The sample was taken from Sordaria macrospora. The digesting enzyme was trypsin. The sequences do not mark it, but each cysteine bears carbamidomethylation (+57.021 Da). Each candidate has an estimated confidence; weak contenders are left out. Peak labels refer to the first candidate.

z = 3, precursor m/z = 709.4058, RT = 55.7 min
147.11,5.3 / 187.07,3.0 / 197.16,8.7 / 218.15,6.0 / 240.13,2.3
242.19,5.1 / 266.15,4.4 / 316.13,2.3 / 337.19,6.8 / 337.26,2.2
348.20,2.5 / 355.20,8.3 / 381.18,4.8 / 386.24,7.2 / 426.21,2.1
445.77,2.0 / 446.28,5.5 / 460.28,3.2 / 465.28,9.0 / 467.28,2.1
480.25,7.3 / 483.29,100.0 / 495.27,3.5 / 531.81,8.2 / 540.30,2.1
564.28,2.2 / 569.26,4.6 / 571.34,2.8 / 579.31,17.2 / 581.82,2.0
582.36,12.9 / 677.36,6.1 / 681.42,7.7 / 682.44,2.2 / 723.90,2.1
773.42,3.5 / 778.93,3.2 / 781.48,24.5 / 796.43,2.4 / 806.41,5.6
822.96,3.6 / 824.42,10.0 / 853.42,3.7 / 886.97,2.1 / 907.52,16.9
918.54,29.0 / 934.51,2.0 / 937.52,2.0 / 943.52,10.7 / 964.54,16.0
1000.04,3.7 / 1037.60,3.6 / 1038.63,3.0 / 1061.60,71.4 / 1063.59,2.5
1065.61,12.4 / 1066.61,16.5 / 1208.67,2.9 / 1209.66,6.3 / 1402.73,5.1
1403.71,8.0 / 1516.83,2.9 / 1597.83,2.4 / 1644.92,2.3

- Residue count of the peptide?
  The peptide has 20 residues.

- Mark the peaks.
  y1 +K at 147.11, y2 +A at 218.15, y4 +PA at 386.24, y5 +P at 483.29, y6 +V at 582.36, y7 +V at 681.42, y9 +PE at 907.52, y10 +G at 964.54, y11 +P at 1061.60, y12 +F at 1208.67, b2 +KI at 242.19, b5 +LSE at 571.34, b7 +PL at 781.48, b8 +H at 918.54, b9 +F at 1065.61, y18-NH3²⁺ at 934.51, b3-H2O at 337.26, int PAA at 240.13, int PPA at 266.15, int PPAA at 337.19, int PLH at 348.20, int PGPE at 381.18, int PGPEV at 480.25, int PLHF at 495.27, int PGPEVV at 579.31

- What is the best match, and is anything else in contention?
  KILSEPLHFPGPEVVPPAAK
ID confidence: 99%

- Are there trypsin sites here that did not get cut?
  1, after K1.

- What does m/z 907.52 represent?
  m/z 907.52 = y9; the last 9 residues (PEVVPPAAK), charge 1+.

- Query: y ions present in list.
  y1, y2, y4, y5, y6, y7, y9, y10, y11 and y12.